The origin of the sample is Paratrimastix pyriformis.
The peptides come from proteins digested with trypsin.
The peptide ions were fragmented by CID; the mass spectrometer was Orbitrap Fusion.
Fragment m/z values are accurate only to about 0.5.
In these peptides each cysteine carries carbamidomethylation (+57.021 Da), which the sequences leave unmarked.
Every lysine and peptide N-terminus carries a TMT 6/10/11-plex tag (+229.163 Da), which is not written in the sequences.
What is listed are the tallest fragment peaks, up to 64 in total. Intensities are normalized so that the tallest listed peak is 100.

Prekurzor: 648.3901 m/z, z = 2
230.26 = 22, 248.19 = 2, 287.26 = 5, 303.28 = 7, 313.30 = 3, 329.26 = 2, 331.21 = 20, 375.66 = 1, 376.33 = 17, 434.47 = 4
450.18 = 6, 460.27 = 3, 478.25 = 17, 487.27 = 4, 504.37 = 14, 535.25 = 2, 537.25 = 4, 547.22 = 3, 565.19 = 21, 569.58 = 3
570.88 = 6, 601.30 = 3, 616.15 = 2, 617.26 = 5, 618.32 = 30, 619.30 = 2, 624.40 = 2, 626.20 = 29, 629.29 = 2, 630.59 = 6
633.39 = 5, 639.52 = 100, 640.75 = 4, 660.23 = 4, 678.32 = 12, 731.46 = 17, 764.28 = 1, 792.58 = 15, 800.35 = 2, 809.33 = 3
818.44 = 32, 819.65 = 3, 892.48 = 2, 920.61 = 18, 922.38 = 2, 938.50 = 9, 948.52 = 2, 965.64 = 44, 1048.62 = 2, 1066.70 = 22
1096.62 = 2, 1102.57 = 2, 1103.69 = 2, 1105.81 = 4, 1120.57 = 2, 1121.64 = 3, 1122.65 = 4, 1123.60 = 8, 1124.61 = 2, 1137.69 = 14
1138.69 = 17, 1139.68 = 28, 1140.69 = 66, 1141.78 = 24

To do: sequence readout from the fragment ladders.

Neutral mass 1294.766 Da (precursor m/z 648.3901, 2+).

y ladder, starting at 19.018 for water plus a proton, read from the C-terminus:
y1 376.33: +357.31 = K(+229.16)
y2 504.37: +128.04 = Q
y3 618.32: +113.95 = N
y4 731.46: +113.14 = L/I
y5 818.44: +86.98 = S
y6 965.64: +147.20 = F
Remaining mass between the last y ion and MH+: 330.13 = T with the terminal +229.16

b ladder from the N-terminus, baseline proton = 1.007:
b1 331.21: +330.20 = T with the terminal +229.16
b2 478.25: +147.04 = F
b3 565.19: +86.94 = S
b4 678.32: +113.13 = L/I
b5 792.58: +114.26 = N
b6 920.61: +128.03 = Q
Last b ion to whole peptide (MH+, less water): 357.15 = K(+229.16)

The peptide that matches is TFSLNQK, with a calculated mass of 1294.765 Da. The masses do not tell L from I, so that choice is not read from the ladders.

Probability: 99%
Labelled peaks: 303.28: a1, 331.21: b1, 376.33: y1, 450.18: a2, 460.27: b2-H2O, 478.25: b2, 487.27: y2-NH3, 504.37: y2, 537.25: a3, 547.22: b3-H2O, 565.19: b3, 601.30: y3-NH3, 618.32: y3, 619.30: y3 M+1, 639.52: prec-H2O 2+, 678.32: b4, 731.46: y4, 792.58: b5, 818.44: y5, 892.48: a6, 920.61: b6, 965.64: y6